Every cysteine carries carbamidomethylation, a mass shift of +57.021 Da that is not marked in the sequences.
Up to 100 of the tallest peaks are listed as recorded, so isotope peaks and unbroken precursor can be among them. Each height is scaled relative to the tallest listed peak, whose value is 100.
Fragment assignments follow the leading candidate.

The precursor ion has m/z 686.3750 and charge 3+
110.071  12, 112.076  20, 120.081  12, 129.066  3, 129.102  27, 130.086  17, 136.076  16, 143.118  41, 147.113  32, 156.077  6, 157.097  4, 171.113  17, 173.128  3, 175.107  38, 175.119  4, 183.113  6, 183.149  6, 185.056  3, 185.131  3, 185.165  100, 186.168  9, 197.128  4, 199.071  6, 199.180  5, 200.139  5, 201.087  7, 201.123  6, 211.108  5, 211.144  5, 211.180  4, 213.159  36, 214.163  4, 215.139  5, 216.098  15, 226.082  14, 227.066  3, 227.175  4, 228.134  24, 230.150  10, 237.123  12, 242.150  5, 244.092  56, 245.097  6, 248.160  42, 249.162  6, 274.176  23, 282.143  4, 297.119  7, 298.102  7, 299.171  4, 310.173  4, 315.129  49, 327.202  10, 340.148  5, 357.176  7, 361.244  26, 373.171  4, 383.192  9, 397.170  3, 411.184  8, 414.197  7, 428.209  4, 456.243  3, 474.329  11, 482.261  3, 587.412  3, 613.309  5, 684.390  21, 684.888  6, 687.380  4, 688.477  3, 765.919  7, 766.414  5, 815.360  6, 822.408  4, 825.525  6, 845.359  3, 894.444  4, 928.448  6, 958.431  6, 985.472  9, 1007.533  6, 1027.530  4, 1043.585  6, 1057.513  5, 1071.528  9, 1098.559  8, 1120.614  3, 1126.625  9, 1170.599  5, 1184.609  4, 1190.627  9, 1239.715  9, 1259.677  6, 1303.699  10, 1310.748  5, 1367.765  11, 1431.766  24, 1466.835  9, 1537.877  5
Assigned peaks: 147.113 [y1 +K], 248.160 [y2 +T], 361.244 [y3 +L], 474.329 [y4 +I], 587.412 [y5 +I], 825.525 [y7 +HT], 1043.585 [y8 +W[+31.9898]], 1190.627 [y9 +M[+15.9949]], 1303.699 [y10 +L], 1431.766 [y12 +GA], 765.919 [y13++ +V], 213.159 [b2 +VL], 327.202 [b3 +N], 456.243 [b4 +E], 129.102 [y1-H2O], 130.086 [y1-NH3], 230.150 [y2-H2O], 1126.625 [y9-CH4SO], 1239.715 [y10-CH4SO], 1310.748 [y11-CH4SO], 1367.765 [y12-CH4SO], 1466.835 [y13-CH4SO], 1537.877 [y14-CH4SO], 310.173 [b3-NH3], 185.165 [a2], 228.134 [internal AVG], 242.150 [internal GAL], 297.119 [internal NEA-H2O], 299.171 [internal AVGA], 315.129 [internal NEA], 357.176 [internal LNE], 414.197 [internal NEAV], 110.071 [Imm-H], 186.168 [a2 isotope], 214.163 [b2 isotope], 249.162 [y2 isotope], 766.414 [y13++ isotope]
Rank 1: VLNEAVGALM[+15.9949]W[+31.9898]HTIILTK
Estimated confidence: 0.90
Lower-ranked matches: none
Formula: C93H153N23O27S | Calculated monoisotopic mass: 2056.1027 Da | Mass error: +0.2 ppm | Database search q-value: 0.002 | Precursor neutral mass: 2056.103 Da | Residues the ladder does not order: V1-L2, G7-A8, H12-T13

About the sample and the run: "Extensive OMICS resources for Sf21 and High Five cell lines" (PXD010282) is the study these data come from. Species in the dataset: Spodoptera frugiperda and Trichoplusia ni. Proteins were proteolysed with trypsin. Where isotope peaks gave a fragment's charge, it was converted to its singly charged m/z.